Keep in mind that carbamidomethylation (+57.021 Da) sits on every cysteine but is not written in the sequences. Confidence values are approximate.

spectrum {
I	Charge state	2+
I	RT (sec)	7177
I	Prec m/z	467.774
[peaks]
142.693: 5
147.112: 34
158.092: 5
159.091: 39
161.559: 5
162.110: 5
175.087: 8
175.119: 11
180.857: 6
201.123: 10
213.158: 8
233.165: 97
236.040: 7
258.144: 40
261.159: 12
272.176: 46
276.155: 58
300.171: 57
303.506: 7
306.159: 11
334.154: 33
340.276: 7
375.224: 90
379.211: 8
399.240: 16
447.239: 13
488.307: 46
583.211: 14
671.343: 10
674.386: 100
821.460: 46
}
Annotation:
y1	147.112
imm W	159.091
int(IV)	213.158
a2	233.165
y2-H2O	258.144
b2	261.159
int(WI-CO)	272.176
y2	276.155
int(WI)	300.171
int(FW-CO)	306.159
int(FW)	334.154
y3	375.224
int(WIV)	399.240
b3	447.239
y4	488.307
y5	674.386
y6	821.460
Best hit: LFWIVEK (confidence 0.99)
Mods: none | Elemental formula: C48H71N9O10 | Share of listed intensity explained: 87% | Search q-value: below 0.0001 | Observed mass: 933.533 Da | Residues the ladder does not order: none

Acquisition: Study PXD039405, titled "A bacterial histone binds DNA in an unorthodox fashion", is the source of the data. Conditions of this sample: organism: Bdellovibrio bacteriovorus; material: cells; extract: whole cell extract; method: Q Exactive, HCD, 120 min gradient. The protein sample was treated with trypsin for digestion. The data were collected using HCD fragmentation.